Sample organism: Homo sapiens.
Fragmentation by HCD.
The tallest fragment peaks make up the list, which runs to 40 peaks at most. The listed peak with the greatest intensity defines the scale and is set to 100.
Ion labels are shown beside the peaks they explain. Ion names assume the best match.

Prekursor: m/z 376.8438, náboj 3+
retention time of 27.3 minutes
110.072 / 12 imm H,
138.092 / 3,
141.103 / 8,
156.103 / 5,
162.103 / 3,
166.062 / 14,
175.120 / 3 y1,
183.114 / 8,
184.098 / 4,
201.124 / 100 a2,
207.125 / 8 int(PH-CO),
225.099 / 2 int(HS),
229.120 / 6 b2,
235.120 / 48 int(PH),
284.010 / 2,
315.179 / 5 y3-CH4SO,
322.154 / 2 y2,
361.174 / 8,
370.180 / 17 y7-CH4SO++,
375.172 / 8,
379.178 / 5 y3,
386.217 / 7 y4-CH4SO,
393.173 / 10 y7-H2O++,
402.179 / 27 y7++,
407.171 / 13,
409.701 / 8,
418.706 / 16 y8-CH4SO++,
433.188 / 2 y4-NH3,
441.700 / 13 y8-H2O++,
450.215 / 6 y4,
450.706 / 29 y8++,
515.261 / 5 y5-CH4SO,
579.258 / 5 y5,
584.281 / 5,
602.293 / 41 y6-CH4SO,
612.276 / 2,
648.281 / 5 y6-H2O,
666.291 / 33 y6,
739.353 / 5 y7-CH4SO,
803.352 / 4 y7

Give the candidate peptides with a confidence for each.
DLPHSEAGM[+15.9949]R
Est. probability: 0.99
Other candidates: none

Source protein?
Mediator of RNA polymerase II transcription subunit 7 (MED7, O43513), residues 174 to 183.

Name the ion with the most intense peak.
Peak at m/z 201.124, assigned a2: the first 2 residues (DL), charge 1+, minus CO.